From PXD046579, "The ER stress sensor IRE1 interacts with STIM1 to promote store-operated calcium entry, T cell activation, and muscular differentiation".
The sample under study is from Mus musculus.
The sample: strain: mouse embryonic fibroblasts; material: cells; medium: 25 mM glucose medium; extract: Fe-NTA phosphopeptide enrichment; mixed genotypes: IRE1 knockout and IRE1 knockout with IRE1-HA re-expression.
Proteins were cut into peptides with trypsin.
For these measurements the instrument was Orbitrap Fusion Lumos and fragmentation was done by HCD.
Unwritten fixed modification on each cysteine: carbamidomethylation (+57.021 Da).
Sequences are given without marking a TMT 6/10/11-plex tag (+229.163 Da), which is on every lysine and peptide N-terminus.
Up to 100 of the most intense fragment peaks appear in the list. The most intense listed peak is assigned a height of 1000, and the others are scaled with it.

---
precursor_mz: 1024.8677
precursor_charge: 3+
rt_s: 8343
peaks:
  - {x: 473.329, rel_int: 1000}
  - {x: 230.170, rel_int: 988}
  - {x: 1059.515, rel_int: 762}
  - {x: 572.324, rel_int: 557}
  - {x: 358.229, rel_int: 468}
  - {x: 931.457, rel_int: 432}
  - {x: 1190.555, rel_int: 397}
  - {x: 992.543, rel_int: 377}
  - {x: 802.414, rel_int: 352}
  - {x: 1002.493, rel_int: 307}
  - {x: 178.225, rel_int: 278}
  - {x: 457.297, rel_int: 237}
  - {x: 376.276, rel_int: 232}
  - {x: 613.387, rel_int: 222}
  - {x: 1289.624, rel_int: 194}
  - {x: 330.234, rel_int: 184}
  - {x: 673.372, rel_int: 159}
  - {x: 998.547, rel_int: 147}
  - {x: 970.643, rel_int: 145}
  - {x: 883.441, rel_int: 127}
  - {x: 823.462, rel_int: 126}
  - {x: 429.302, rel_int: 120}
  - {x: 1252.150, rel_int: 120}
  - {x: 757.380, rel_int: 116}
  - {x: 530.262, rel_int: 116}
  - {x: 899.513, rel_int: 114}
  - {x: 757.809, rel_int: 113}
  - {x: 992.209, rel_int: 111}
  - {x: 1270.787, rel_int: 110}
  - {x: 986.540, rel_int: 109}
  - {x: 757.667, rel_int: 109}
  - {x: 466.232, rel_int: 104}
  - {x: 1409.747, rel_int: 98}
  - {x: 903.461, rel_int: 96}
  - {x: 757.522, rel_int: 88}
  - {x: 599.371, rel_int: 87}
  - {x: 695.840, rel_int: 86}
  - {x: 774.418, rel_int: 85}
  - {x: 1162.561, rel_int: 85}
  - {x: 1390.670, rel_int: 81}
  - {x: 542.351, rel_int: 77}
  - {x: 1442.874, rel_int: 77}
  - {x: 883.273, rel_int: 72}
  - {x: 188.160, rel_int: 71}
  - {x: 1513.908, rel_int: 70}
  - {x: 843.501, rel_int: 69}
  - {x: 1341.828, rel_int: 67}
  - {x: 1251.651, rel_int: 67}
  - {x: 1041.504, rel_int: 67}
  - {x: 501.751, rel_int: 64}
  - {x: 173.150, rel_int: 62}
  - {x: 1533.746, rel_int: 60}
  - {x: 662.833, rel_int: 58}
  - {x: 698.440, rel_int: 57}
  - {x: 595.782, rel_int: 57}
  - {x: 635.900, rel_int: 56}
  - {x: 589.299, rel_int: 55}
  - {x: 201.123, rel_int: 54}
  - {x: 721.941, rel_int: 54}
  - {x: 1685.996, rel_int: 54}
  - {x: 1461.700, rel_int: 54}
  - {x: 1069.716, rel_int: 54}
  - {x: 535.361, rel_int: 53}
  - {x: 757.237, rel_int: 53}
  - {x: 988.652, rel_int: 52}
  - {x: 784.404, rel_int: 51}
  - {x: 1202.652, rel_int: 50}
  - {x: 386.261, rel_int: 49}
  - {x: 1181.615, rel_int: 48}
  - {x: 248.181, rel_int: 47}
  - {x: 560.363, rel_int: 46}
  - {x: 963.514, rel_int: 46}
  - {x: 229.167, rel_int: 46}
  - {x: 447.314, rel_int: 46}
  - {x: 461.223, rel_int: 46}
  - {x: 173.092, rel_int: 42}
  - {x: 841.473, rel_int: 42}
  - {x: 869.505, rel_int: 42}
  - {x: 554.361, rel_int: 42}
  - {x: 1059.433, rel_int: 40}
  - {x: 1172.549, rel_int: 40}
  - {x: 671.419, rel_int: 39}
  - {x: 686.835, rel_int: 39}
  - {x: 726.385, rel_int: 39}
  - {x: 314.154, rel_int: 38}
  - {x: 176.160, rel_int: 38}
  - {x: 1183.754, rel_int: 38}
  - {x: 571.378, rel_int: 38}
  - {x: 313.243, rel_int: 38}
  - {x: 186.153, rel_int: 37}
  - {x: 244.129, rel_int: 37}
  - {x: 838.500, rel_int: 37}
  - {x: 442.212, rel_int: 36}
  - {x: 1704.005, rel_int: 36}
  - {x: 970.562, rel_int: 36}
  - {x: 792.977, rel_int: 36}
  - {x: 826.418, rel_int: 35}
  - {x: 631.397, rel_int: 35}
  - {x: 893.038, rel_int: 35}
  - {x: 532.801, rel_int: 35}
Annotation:
376.28: y1
473.33: y2
358.23: b1
457.30: b2
572.32: b3
673.37: b4
802.41: b5
931.46: b6
1002.49: b7
1059.52: b8
1190.56: b9
1289.62: b10
1390.67: b11
1461.70: b12
1181.62: b19++
542.35: y3-H3PO4
613.39: y4-H3PO4
970.64: y5-H3PO4
1069.72: y6-H3PO4
535.36: y6-H3PO4++
1183.75: y7-H3PO4
1270.79: y8-H3PO4
635.90: y8-H3PO4++
1341.83: y9-H3PO4
671.42: y9-H3PO4++
1442.87: y10-H3PO4
721.94: y10-H3PO4++
1513.91: y11-H3PO4
792.98: y12-H3PO4++
1686.00: y13-H3PO4
843.50: y13-H3PO4++
893.04: y14-H3PO4++
998.55: y15-H2O++
784.40: b5-H2O
1041.50: b8-H2O
1172.55: b9-H2O
1251.65: b21-H3PO4++
330.23: a1
429.30: a2
774.42: a5
903.46: a6
1162.56: a9
992.21: prec-H3PO4+++
173.09: internal TA
201.12: internal VT
244.13: internal TAA
571.38: internal NVK
230.17: tag ion
992.54: prec-H3PO4+++ M+1
1252.15: b21-H3PO4++ M+1
Candidate: QVDTEEAGMVTAATASNVKAS(ph)PK (near certain, 99%)
Modified residues: phosphorylation on S21
Bond coverage: 15 of 22
Protein: PC4 and SFRS1-interacting protein (Psip1, Q99JF8)